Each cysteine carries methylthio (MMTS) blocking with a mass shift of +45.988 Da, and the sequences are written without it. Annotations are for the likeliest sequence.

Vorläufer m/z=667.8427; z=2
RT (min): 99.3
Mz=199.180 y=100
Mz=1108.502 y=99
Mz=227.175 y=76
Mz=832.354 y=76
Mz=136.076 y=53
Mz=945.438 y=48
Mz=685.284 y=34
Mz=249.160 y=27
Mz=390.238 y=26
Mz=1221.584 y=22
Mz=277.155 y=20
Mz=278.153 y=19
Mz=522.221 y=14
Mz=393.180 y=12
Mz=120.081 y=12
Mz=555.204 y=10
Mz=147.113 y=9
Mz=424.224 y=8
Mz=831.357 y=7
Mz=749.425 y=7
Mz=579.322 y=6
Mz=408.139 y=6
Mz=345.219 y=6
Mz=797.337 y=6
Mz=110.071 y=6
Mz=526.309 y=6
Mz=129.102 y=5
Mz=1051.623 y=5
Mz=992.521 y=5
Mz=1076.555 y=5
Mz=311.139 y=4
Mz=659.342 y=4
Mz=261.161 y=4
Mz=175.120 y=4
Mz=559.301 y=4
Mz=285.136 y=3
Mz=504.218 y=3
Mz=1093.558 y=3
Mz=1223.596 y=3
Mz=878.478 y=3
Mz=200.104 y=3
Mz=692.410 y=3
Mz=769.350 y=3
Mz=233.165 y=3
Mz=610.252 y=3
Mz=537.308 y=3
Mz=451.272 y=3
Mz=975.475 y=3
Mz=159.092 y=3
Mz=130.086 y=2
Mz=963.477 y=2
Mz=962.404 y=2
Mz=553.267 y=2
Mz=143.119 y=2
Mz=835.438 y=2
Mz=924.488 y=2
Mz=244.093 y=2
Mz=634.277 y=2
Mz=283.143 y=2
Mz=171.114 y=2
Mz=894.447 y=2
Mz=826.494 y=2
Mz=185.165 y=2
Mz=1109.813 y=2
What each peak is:
y1	147.11
y2	278.15
y3	393.18
y4	522.22
y5	685.28
y6	832.35
y7	945.44
y8	1108.50
y9	1221.58
b2	227.18
b3	390.24
y1-H2O	129.10
y1-NH3	130.09
b7-H2O	924.49
a2	199.18
int LF-CO	233.17
int LY-CO	249.16
int LF	261.16
int LY	277.16
int FY-CO	283.14
int FY	311.14
int YED	408.14
int YLF	424.22
int LYLF	537.31
int LFYE	553.27
int FYED	555.20
F immonium	120.08
Y immonium	136.08
Likeliest peptide: ILYLFYEDMK, probability 99%
Modifications: none
Theoretical neutral mass: 1333.6628 Da
Precursor mass error: +6.0 ppm
Intensity explained: 84%
Bonds covered: 9 of 9
Observed mass: 1333.671 Da
Probably mixed in: HFYWYLTNEGIQYLR, charge 3, m/z 668.33; its peaks: y1 175.12, b2 285.14, y4 579.32, b4 634.28, y5 692.41, y6 749.43, b5 797.34, y7 878.48, y8 992.52, y9 1093.56

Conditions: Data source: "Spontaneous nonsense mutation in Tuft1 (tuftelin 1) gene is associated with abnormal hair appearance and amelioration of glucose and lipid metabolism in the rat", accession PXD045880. The sample originates from Rattus norvegicus. Sample details: strain: BXH6 recombinant inbred; material: liver; genotype: Tuft1 nonsense mutant. Digestion of the proteins employed trypsin. The fragmentation method was HCD, and the measurements were made on Orbitrap Exploris 480.